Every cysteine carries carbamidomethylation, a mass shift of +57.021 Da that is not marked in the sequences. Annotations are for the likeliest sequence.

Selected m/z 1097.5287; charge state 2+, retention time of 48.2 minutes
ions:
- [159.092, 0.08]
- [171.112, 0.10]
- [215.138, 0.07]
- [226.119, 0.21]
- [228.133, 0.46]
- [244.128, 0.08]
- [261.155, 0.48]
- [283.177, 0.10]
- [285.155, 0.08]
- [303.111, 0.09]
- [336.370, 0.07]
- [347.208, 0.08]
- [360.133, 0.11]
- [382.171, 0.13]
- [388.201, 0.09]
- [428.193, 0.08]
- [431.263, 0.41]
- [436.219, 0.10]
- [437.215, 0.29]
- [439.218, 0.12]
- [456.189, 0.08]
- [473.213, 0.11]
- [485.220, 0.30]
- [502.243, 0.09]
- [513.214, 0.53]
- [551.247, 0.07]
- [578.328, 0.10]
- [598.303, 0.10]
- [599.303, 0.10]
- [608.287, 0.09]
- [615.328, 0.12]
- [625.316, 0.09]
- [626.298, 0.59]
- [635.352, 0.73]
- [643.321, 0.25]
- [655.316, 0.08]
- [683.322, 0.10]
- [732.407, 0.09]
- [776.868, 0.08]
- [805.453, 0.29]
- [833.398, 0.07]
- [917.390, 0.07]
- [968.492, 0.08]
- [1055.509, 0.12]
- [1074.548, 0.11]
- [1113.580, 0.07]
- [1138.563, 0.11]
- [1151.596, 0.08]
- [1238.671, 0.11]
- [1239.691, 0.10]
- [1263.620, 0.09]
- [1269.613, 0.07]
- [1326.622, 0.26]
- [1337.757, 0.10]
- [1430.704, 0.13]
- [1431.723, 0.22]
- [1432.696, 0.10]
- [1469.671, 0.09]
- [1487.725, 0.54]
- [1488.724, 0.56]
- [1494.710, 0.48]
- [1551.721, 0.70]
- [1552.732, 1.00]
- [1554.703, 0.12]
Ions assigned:
y2 +NK: 261.155
y4 +GI: 431.263
y5 +F: 578.328
y6 +G: 635.352
y8 +GI: 805.453
y11 +GM(ox)E: 1138.563
y12 +M: 1269.613
y13 +G: 1326.622
y15 +PA: 1494.710
y16 +G: 1551.721
b2 +GI: 171.112
b3 +G: 228.133
b7: 643.321
y2-NH3: 244.128
y11-CH4SO: 1074.548
y15-CH4SO: 1430.704
y16-CH4SO: 1487.725
b6-NH3: 513.214
b7-H2O: 625.316
b7-NH3: 626.298
b8-NH3: 683.322
a7: 615.328
internal GPA: 226.119
internal GNI: 285.155
internal MGN: 303.111
internal GMGN: 360.133
y16-CH4SO 13C: 1488.724
y16 13C: 1552.732
Best hit: GIGMGNIGPAGMGM(ox)EGIGFGINK (highly likely); alternatively GIGMGNIGPAGM(ox)GMEGIGFGINK (less likely)
Chemical formula: C93H152N26O29S3 | Calculated mass: 2193.0381 Da | Precursor mass error: +2.2 ppm | Intensity explained: 70% | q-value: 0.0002 | Source protein: Heterogeneous nuclear ribonucleoprotein M (HNRNPM, P52272) | Organism: Homo sapiens | Observed mass: 2193.043 Da | Order not fixed by the main ion series: G1-I2, M4-I7, P9-A10, G13-E15, G16-I17, G20-I21, N22-K23

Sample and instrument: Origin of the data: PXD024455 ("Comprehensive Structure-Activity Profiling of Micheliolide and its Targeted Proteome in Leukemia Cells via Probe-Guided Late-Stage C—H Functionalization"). The sample is from Homo sapiens. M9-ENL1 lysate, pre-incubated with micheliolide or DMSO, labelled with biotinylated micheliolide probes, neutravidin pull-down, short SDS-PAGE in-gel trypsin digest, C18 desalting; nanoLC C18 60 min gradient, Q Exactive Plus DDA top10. Conditions of this sample: strain: M9-ENL1; material: cell lysate; extract: neutravidin pull-down with biotinylated micheliolide probe. Protease: trypsin. Mass spectrometer: Q Exactive Plus. Fragmentation method: HCD.